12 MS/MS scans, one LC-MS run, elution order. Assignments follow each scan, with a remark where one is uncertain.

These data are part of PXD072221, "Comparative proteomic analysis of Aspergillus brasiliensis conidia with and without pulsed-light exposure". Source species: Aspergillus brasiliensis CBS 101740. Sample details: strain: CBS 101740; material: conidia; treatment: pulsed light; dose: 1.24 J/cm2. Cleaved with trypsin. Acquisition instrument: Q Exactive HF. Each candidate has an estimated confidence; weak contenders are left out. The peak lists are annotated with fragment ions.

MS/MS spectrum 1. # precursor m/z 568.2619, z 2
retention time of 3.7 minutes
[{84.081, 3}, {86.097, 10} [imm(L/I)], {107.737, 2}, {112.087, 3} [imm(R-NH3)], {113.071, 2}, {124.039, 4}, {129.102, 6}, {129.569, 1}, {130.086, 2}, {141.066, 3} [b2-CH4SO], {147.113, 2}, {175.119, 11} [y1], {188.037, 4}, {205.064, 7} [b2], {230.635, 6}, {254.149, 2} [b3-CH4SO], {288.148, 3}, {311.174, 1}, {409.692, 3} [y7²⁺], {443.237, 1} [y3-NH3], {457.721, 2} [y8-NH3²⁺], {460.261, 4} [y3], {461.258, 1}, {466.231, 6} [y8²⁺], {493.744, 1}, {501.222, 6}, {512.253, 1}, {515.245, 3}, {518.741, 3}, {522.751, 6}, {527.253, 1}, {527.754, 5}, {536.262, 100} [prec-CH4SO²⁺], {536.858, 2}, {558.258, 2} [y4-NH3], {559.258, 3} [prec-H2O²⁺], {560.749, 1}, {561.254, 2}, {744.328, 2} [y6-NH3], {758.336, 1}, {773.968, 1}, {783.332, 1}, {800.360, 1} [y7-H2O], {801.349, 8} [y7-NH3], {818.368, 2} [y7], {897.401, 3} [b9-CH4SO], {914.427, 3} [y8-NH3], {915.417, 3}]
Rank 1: GM(ox)LGGEDRER
Estimated confidence: strong, 90%

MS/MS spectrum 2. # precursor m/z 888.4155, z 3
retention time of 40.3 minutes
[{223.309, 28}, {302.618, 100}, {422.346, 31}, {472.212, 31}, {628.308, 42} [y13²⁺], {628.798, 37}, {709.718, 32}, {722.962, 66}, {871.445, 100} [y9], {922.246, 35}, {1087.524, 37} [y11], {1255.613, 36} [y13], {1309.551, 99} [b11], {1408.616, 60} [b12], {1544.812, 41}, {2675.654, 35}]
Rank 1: ITTAYREDDDEVPASEPEVVGEGGK
Estimated confidence: weak, 60%

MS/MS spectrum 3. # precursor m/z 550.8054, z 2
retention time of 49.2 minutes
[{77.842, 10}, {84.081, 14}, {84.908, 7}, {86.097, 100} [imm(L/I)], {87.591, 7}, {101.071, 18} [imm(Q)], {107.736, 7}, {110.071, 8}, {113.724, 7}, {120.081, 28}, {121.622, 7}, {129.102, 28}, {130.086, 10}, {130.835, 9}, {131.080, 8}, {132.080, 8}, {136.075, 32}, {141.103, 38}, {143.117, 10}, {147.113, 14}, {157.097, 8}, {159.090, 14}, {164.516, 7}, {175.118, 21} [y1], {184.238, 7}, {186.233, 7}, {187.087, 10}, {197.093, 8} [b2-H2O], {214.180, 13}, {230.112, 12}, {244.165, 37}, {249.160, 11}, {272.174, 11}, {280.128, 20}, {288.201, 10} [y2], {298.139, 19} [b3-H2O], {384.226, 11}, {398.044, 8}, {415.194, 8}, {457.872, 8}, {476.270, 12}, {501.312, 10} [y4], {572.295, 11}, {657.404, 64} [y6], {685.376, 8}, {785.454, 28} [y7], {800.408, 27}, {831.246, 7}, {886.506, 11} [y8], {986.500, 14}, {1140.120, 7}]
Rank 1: (ac)-ATTQGVNVLR
Estimated confidence: very strong, 99%

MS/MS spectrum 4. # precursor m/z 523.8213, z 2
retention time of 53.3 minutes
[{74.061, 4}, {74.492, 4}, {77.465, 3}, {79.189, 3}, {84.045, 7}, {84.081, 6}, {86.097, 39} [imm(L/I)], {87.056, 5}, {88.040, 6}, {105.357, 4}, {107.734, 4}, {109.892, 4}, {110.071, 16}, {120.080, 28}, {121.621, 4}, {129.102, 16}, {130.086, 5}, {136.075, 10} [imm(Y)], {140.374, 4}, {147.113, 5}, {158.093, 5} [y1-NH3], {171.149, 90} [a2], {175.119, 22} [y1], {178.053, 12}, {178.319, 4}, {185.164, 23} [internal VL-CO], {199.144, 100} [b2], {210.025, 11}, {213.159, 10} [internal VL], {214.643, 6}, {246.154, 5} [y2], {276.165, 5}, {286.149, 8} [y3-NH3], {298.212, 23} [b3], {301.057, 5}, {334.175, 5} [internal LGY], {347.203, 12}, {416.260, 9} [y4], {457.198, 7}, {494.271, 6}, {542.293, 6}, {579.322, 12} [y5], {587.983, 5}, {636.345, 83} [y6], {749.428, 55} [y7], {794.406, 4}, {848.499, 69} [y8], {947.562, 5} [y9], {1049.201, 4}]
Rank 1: VVVLGYIGAR
Estimated confidence: very strong, 99%

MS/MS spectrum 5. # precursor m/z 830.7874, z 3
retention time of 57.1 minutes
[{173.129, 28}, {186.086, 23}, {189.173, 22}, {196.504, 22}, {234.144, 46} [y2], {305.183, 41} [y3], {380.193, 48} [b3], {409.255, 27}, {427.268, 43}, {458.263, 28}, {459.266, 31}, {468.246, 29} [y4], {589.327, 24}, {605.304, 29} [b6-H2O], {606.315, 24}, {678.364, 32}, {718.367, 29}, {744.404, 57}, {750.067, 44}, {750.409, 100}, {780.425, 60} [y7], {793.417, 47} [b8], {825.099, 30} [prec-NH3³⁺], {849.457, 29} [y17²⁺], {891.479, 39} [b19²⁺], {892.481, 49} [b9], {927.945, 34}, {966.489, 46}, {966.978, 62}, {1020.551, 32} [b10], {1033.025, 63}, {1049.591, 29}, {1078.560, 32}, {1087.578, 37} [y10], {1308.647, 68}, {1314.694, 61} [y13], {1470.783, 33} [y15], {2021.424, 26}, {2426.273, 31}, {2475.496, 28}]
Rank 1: IEHGSVVAVQGVGGLGHLAIQYASK
Estimated confidence: strong, 90%

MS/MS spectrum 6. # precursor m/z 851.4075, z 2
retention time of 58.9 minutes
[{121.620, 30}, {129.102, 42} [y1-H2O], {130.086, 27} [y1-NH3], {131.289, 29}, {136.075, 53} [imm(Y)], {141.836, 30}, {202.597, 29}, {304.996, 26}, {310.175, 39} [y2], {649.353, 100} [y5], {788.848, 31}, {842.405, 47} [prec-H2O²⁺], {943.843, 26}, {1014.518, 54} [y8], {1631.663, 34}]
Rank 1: ELGDC(cam)IHLDPELYK
Estimated confidence: weak, 60%

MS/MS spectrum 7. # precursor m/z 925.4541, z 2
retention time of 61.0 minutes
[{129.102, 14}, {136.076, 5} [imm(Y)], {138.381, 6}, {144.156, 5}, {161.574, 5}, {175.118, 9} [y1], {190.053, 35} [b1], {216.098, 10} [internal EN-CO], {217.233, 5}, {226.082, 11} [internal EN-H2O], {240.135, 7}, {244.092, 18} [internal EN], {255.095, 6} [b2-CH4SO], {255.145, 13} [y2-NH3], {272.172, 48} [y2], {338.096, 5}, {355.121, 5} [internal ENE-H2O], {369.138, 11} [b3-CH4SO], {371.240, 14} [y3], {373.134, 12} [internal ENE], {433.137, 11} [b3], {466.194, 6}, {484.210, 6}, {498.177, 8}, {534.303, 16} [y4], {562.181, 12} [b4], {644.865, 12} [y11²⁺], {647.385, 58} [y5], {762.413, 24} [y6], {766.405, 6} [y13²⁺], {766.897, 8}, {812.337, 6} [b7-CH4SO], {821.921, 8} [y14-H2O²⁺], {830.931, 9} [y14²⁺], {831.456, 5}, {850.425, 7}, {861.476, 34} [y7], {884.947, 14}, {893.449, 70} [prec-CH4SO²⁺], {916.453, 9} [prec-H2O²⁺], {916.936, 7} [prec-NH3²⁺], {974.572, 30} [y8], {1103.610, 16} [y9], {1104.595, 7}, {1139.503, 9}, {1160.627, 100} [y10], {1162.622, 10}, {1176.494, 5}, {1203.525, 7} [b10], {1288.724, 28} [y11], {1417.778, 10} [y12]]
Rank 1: (ac)-M(ox)ENEKGEIVDLYVPR
Estimated confidence: very strong, 99%

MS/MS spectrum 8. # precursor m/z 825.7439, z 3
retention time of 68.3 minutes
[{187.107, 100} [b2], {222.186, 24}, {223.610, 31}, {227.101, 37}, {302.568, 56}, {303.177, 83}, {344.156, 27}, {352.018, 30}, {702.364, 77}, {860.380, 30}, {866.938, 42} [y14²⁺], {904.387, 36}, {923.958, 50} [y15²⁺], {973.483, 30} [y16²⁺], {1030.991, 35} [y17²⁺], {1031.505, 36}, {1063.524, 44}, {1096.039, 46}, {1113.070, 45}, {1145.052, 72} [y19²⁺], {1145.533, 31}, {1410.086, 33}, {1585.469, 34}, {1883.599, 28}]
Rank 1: SVVEDVNAVLEHM(ox)KEFTEQVR
Estimated confidence: strong, 90%

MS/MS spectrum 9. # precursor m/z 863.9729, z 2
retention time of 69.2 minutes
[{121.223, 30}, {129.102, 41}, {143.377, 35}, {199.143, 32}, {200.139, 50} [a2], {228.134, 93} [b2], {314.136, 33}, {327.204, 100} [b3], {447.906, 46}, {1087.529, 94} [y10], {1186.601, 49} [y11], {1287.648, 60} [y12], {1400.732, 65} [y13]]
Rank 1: NLVLTVNLDTSPVEGR
Estimated confidence: strong, 90%

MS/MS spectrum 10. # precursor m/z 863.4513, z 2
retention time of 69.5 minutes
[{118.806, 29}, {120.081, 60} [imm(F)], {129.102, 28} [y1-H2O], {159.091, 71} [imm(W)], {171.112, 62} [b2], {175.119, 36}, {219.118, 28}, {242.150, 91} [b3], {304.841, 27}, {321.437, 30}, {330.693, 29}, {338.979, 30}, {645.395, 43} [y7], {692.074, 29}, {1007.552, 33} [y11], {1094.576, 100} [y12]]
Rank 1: VAAFGWSAGYAGSALAVK
Estimated confidence: strong, 90%

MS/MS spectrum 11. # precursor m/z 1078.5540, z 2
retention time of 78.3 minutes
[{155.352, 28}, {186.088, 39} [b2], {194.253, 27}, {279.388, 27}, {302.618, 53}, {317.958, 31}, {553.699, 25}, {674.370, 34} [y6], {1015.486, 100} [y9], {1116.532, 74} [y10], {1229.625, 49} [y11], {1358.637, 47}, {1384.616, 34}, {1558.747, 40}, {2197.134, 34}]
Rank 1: ANVEALSLELTPEDVAEVEK
Estimated confidence: strong, 90%

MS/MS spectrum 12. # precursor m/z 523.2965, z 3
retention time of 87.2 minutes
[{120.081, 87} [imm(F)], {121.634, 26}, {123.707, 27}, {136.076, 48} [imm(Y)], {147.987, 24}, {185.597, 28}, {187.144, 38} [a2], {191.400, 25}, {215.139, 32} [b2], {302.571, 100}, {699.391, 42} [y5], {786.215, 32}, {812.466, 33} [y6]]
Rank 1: TLEPTTILTYLFR
Estimated confidence: strong, 90%